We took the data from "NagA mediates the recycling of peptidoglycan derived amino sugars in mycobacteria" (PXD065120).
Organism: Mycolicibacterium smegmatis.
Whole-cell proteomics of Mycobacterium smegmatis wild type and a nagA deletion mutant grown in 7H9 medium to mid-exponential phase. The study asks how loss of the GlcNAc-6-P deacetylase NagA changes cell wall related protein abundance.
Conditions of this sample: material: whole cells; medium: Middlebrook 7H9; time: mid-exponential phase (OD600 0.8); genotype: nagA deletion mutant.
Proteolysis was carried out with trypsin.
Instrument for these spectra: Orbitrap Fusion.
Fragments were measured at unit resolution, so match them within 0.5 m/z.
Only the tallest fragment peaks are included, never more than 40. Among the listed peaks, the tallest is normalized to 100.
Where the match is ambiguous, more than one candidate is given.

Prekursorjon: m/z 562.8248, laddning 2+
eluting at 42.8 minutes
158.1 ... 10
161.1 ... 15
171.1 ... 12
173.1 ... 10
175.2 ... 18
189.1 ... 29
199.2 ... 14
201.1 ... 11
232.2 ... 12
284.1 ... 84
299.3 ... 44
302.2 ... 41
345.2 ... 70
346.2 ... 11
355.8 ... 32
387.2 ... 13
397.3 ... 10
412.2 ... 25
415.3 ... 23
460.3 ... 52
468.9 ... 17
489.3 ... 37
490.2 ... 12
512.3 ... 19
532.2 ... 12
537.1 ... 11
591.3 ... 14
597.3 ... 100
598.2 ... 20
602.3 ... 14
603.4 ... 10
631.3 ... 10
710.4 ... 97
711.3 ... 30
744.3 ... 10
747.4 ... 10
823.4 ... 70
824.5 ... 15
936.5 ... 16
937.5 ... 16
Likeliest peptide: TSLLLHDIGR
Posterior probability: 99%
Modified residues: none; Chemical formula: C49H85N15O15; Error: +0.1 ppm; Matched intensity: 81%; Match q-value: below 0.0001; Organism: Mycolicibacterium smegmatis; Observed mass: 1123.635 Da; Order not shown by the fragments: none
Peak assignments:
ion	m/z
y1	175.2
y2	232.2
y3	345.2
y4	460.3
y5	597.3
y5^2	299.3
y6	710.4
y6^2	355.8
y7	823.4
y7^2	412.2
y8	936.5
y8^2	468.9
y9^2	512.3
b2	189.1
b3	302.2
b4	415.3
y1-17	158.1
b2-18	171.1
b3-18	284.1
b4-18	397.3
a2	161.1
a4	387.2
y5+i	598.2
y6+i	711.3
y7+i	824.5